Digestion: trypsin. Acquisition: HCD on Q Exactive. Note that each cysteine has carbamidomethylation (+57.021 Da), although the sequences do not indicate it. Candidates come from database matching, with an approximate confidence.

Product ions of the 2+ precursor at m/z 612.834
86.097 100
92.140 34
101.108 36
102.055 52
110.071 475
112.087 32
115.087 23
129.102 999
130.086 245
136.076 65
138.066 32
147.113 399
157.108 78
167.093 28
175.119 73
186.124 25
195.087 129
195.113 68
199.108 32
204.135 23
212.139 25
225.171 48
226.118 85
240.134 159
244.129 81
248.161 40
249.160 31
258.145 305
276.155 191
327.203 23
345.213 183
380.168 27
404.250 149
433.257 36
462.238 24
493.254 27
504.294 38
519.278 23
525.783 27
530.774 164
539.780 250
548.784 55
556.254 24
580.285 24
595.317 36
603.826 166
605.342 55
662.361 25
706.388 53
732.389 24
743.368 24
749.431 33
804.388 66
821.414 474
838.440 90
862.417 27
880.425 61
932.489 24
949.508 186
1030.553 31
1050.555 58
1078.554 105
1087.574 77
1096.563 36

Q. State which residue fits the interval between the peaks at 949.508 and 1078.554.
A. Gap: 129.046 | Match: glutamate (E) | Residue mass: 129.043

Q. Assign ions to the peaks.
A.
y1-H2O 129.10
b7 821.41
y1 147.11
y2-H2O 258.15
b9++ 539.78
y1-NH3 130.09
y2 276.16
b8 949.51
p-H2O++ 603.83
b9-H2O++ 530.77
y3 404.25
b9 1078.55
imm L/I 86.10
internal DK 244.13
b7-NH3 804.39
imm Y 136.08
y9-H2O 1050.56
b5 605.34
b6 706.39
imm E 102.06
b4 504.29
imm K 101.11
b3 433.26
imm R-NH3 112.09
b8-NH3 932.49
y4 519.28

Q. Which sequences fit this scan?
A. RIYATTDKEK, probability 0.99

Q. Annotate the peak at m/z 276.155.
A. m/z 276.155 represents y2, namely the last 2 residues (EK), charge 1+.

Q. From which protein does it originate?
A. Glucose-6-phosphate isomerase (pgi, A3DBX9, Acetivibrio thermocellus), residues 174 to 183.

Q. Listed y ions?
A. y1, y2, y3 and y4.